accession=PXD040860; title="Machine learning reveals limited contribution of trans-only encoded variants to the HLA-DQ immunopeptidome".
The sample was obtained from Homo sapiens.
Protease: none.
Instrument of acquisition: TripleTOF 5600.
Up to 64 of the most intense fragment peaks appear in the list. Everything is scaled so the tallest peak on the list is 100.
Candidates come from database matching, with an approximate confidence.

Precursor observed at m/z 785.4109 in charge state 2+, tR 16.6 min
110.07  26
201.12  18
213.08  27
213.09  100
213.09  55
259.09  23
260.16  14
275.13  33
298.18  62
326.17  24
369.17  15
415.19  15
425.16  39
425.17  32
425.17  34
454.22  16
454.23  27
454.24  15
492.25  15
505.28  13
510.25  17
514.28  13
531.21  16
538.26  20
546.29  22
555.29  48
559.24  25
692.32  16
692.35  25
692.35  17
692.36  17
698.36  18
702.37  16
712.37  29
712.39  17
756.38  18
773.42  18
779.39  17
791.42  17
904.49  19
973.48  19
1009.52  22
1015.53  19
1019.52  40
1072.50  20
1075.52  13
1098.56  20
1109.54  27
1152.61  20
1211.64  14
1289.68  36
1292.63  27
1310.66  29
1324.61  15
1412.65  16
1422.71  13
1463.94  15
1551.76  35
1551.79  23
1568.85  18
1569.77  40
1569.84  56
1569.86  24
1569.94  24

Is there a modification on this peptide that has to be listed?
Yes, the peptide has cyclisation to pyroglutamate on the N-terminus.

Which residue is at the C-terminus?
Glutamine (Q)

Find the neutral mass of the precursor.
Mass (neutral) 1568.807 Da, computed as (m/z − 1.00728) × 2.

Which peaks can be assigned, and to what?
260.16 is y2 +IQ | 555.29 is y5 +HSA | 692.35 is y6 +H | 791.42 is y7 +V | 904.49 is y8 +L | 213.09 is b2 +[Gln->pyro-Glu]-QT | 425.17 is b4 +PD | 538.26 is b5 +I | 779.39 is b7 +QL | 1015.53 is b9 +VH | 1152.61 is b10 +H | 1310.66 is b12 +SA | 712.37 is b13^2+ +I | 773.42 is y7-18 | 1292.63 is b12-18 | 510.25 is a5 | 326.17 is internal PDI | 454.23 is internal PDIQ | 110.07 is imm. H

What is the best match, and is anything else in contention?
{"[Gln->pyro-Glu]-QTPDIQLVHHSAIQ": "near certain"}

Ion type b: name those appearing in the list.
b2, b4, b5, b7, b9, b10, b12 and b13.

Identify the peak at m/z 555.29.
m/z 555.29 = y5; the last 5 residues (HSAIQ), charge 1+.

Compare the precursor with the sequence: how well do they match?
Error in ppm: +8.0 (calculated m/z 785.4046).